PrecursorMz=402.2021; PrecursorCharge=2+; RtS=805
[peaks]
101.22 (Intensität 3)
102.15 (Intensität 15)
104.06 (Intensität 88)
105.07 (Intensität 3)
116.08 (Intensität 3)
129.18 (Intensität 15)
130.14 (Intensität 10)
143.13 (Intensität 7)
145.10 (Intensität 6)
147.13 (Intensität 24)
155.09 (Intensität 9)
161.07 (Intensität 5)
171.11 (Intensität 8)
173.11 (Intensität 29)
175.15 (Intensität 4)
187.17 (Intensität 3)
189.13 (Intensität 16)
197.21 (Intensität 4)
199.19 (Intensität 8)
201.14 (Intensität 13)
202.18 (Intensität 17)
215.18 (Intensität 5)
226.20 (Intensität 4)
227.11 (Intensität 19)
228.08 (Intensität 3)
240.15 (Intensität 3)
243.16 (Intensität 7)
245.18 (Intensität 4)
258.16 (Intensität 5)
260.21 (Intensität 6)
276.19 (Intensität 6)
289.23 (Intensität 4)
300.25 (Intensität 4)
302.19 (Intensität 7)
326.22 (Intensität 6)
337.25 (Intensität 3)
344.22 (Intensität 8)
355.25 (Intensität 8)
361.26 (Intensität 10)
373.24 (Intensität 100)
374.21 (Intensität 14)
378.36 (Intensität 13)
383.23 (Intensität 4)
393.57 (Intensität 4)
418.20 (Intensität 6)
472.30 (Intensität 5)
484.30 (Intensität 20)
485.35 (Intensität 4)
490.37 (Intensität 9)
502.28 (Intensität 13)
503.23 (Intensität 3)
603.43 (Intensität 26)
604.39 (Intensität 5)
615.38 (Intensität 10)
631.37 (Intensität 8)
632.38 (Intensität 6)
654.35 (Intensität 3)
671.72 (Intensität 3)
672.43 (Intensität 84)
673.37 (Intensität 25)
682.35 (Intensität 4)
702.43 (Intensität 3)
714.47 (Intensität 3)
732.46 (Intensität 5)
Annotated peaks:
y1 +K: 147.13
y2 +E: 276.19
y3 +P: 373.24
y4 +E: 502.28
y5 +L: 615.38
y6 +G: 672.43
b2 +MG: 189.13
b3 +L: 302.19
y1-H2O: 129.18
y2-H2O: 258.16
y3-H2O: 355.25
y4-H2O: 484.30
y6-H2O: 654.35
b2-H2O: 171.11
a2: 161.07
y3 isotope: 374.21
y4 isotope: 503.23
y6 isotope: 673.37
Sequence: MGLEPEK - 0.99
PTMs: none; Elemental formula: C34H58N8O12S; Cleavages seen: 6 of 6; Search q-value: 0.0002; Protein: HAD superfamily (Subfamily IIIA) phosphatase, TIGR01668 (Ccel_0662, B8I7B8); Neutral mass: 802.390 Da; Order not fixed by the main ion series: none

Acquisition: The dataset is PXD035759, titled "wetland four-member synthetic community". Conditions of this sample: organism: Ruminiclostridium cellulolyticum + Desulfovibrio vulgaris + Methanospirillum hungatei + Methanosaeta concilii; strain: H10 + Hildenborough + JF-1 + GP6; material: cells (quad-culture cell pellet); medium: modified VM medium with 10 g/L cellulose. Cleavage enzyme: trypsin. Fragmentation: HCD; instrument: LTQ Orbitrap Elite. Fragments were measured at unit resolution, so match them within 0.5 m/z.